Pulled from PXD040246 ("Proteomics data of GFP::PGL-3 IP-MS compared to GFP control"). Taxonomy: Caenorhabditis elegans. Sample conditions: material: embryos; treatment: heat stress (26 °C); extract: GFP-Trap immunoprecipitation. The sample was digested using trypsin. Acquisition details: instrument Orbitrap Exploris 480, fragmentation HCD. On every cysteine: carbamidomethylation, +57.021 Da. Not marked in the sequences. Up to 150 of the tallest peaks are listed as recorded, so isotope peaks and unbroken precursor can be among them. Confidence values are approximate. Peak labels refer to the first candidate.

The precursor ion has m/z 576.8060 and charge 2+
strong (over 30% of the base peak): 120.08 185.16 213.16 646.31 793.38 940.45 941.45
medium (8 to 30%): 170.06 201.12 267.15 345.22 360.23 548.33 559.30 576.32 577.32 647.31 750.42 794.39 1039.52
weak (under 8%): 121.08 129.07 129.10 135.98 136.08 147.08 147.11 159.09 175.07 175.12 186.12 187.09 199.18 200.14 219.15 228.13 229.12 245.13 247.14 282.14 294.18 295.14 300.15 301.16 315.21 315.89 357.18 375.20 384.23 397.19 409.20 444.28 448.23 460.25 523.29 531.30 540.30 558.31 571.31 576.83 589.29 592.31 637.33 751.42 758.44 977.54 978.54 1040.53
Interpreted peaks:
y1 +R: 175.12
y3 +LG: 345.22
y4 +D: 460.25
y5 +E: 589.29
y6 +G: 646.31
y7 +F: 793.38
y7++: 397.19
y8 +F: 940.45
y9 +V: 1039.52
b2 +IV: 213.16
b3 +F: 360.23
a2: 185.16
int(DL-CO): 201.12
int(VF-CO): 219.15
int(DL): 229.12
int(VF): 247.14
int(FF-CO): 267.15
int(FF): 295.14
imm F: 120.08
imm F 13C: 121.08
y6 13C: 647.31
y7 13C: 794.39
y8 13C: 941.45
y9 13C: 1040.53
Rank 1: IVFFGEDLGR
Assignment confidence: 99%
Modifications: none
Molecular formula: C54H81N13O15
Monoisotopic mass: 1151.5975 Da
Intensity explained: 71%
Protein: NAD-dependent protein deacetylase sir-2.1 (sir-2.1, Q21921)
Protein's organism: Caenorhabditis elegans
Neutral mass: 1151.597 Da
Peptide ends: one end was not made by the enzyme
Order taken from the database: L8-G9